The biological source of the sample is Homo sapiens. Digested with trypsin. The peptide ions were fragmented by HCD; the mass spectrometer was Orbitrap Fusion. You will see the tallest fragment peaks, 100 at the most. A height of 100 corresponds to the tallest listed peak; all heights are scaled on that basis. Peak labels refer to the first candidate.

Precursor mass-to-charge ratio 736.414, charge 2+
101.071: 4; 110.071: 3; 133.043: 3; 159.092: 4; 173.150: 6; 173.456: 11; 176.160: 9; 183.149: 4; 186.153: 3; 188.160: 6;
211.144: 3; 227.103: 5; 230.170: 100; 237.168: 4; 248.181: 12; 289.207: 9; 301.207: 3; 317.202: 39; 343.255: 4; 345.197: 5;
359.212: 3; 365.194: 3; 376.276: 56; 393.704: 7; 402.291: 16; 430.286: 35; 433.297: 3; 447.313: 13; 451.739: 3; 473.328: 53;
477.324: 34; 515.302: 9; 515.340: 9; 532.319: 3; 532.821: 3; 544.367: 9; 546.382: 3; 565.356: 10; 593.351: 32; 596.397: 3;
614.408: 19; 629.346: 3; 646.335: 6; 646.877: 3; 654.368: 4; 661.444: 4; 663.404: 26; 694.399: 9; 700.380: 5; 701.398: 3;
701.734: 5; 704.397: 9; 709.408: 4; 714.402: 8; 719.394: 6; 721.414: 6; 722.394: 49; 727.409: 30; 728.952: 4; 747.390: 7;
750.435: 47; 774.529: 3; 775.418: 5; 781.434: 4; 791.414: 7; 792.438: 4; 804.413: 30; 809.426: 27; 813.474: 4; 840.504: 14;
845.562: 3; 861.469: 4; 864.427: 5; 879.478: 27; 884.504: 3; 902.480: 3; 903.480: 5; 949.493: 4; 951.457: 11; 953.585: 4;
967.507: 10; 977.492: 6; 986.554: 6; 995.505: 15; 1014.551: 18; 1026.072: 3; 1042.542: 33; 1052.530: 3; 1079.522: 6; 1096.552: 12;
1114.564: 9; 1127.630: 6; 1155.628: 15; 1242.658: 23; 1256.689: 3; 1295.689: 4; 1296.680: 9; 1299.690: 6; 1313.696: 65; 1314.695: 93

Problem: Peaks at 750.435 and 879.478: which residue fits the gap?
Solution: Gap of 129.043 observed, consistent with residue mass 129.043 for glutamate (E).

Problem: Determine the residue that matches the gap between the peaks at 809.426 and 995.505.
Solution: Subtraction gives 186.079, which matches the residue mass of tryptophan (W) (186.079).

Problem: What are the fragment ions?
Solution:
mz,ion
376.276,y1
477.324,y2
663.404,y3
750.435,y4
879.478,y5
1042.542,y6
1155.628,y7
317.202,b1
430.286,b2
593.351,b3
722.394,b4
809.426,b5
995.505,b6
1096.552,b7
861.469,y5-H2O
791.414,b5-H2O
977.492,b6-H2O
289.207,a1
402.291,a2
565.356,a3
694.399,a4
781.434,a5
967.507,a6
727.409,p-H2O(2+)
159.092,W immonium
230.170,intact tag

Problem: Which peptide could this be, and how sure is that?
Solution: (+229.16)-SLYESWTK(+229.16) (secure, 99%)

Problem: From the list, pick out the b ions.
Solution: b1, b2, b3, b4, b5, b6 and b7.

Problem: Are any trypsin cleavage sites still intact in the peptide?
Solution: Count: 0.

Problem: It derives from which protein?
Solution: Putative N-acetylated-alpha-linked acidic dipeptidase (FOLH1B, Q9HBA9), residues 184 to 191; the same sequence is also encoded elsewhere (other genes: 1).